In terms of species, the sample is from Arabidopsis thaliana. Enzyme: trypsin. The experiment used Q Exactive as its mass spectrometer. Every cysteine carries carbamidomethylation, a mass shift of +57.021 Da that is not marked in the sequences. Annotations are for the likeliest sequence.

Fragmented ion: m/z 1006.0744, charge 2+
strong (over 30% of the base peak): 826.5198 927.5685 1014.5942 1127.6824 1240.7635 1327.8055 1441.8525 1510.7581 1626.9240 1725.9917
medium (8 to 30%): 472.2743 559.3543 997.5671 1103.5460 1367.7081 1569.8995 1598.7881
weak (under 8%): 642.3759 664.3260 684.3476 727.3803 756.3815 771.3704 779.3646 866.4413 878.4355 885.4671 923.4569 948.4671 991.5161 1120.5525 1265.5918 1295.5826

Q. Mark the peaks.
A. 559.3543 = y5 | 826.5198 = y8 | 927.5685 = y9 | 1014.5942 = y10 | 1127.6824 = y11 | 1240.7635 = y12 | 1327.8055 = y13 | 1441.8525 = y14 | 1569.8995 = y15 | 1626.9240 = y16 | 1725.9917 = y17 | 684.3476 = b6 | 771.3704 = b7 | 866.4413 = b8-H2O | 997.5671 = prec-NH3++

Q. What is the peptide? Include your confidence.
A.
- VWVGQNSLLSTPAVSAIIR, probability 0.99

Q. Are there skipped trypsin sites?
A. None were missed.

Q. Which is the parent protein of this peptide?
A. Probable phosphoglucomutase, cytoplasmic 2 (At1g70730, Q9SGC1), residues 87 to 105 (other genes whose proteins hold it: 3).

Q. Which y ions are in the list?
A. y5, y8, y9, y10, y11, y12, y13, y14, y15, y16 and y17.